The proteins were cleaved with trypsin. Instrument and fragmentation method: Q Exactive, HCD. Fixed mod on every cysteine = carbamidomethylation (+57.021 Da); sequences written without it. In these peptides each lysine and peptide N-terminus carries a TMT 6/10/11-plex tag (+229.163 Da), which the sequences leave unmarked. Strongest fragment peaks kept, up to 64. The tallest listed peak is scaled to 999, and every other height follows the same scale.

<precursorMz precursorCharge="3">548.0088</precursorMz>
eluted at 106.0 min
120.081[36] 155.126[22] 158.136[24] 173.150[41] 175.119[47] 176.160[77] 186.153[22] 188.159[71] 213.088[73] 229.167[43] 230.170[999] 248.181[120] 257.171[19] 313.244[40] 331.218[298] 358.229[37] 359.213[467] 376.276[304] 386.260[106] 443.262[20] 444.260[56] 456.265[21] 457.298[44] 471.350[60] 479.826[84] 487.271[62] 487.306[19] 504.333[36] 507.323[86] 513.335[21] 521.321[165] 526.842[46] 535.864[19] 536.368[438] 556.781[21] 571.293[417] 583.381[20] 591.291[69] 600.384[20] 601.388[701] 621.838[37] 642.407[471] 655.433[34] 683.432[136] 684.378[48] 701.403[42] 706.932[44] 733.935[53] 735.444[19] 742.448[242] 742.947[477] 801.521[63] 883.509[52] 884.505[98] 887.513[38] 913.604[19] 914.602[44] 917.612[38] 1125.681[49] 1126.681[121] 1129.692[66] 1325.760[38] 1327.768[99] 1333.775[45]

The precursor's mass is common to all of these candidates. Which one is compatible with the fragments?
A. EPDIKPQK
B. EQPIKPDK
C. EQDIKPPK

Answer A: EPDIKPQK. Matching the b and y ions to the spectrum gives 11 for A, 4 for B and 4 for C.

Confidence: near certain
Interpreted peaks:
376.276 y1
504.333 y2
601.388 y3
479.826 y4++
536.368 y5++
642.407 y7++
359.213 b1
456.265 b2
571.293 b3
684.378 b4
521.321 b5++
487.306 y2-NH3
583.381 y3-H2O
331.218 a1
213.088 internal-PD
471.350 internal-IK
683.432 internal-PDIK
230.170 cleaved tag